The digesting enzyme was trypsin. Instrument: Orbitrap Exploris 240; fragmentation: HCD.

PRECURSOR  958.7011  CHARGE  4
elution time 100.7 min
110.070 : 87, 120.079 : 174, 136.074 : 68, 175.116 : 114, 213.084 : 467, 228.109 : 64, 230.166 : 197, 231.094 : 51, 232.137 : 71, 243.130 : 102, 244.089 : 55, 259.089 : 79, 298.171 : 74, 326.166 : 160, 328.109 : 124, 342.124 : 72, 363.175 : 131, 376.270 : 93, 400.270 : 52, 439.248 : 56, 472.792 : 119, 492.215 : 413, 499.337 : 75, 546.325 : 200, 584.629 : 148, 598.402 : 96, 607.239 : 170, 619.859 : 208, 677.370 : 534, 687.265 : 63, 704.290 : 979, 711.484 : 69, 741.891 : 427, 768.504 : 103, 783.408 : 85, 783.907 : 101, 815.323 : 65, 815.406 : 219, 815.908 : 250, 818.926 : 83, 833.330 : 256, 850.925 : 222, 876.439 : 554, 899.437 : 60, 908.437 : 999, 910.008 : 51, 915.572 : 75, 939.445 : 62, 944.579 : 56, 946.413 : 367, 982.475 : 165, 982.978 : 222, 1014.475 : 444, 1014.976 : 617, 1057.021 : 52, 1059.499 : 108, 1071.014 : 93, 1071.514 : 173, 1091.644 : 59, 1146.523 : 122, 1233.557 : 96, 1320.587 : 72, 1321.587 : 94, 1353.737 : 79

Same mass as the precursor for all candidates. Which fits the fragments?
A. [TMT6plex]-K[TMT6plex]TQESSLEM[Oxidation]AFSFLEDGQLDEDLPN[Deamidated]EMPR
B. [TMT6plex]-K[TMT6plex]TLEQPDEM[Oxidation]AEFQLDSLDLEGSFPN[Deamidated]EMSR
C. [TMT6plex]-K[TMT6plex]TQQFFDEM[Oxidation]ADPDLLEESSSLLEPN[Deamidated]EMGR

Which one? C, [TMT6plex]-K[TMT6plex]TQQFFDEM[Oxidation]ADPDLLEESSSLLEPN[Deamidated]EMGR. b and y ions matched: 1 for A, 1 for B and 24 for C.

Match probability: 99%
Annotation:
mz,ion
120.079,imm. F
175.116,y1+
213.084,internal DP
230.166,tag ion
231.094,internal EE-CO
232.137,y2+
243.130,internal LE
259.089,internal EE
326.166,internal PDL
328.109,internal DPD
342.124,internal EPN[Deamidated]
363.175,y3+
439.248,internal PDLL
472.792,b4++
492.215,y4+
546.325,b5++
607.239,y5+
619.859,b6++
677.370,b7++
687.265,y6-NH3+
704.290,y6+
741.891,b8++
815.323,y7-H2O+
815.406,b9++
815.908,b9++ isotope
833.330,y7+
850.925,b10++
899.437,b11-H2O++
908.437,b11++
944.579,b4+
946.413,y8+
1014.475,b13++
1014.976,b13++ isotope
1059.499,y9+
1071.014,b14++
1071.514,b14++ isotope
1091.644,b5+
1146.523,y10+
1233.557,y11+
1320.587,y12+
1321.587,y12+ isotope
1353.737,b7+